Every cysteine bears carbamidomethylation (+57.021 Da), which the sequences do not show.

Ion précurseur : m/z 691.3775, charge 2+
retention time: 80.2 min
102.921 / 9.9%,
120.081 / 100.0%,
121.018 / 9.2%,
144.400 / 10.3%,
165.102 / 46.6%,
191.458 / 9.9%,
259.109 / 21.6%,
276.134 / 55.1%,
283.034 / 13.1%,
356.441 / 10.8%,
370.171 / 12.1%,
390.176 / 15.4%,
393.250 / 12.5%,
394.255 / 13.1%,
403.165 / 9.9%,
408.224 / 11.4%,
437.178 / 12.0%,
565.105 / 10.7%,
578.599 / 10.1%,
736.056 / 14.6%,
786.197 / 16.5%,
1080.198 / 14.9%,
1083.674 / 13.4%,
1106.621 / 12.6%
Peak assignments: 393.250 (y3) | 1106.621 (y10) | 276.134 (b2) | 390.176 (b3) | 259.109 (b2-NH3) | 120.081 (Imm-F)
Call: FQNVQSATLFVK, probability 90%
Mods: none; Chemical formula: C64H100N16O18; Monoisotopic mass: 1380.7402 Da; Cleavages seen: 3 of 11; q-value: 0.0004; From protein: Thioredoxin-like 1 (TXNL1, A0A671V7N9); Position in protein: 238-249; Organism: Sparus aurata

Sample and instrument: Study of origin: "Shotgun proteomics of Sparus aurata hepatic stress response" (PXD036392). The sample analysed here came from Sparus aurata. Recorded for this sample: material: liver; trial: overcrowding; time: 54 days. The peptides come from proteins digested with trypsin. Mass spectrometer used: Q Exactive.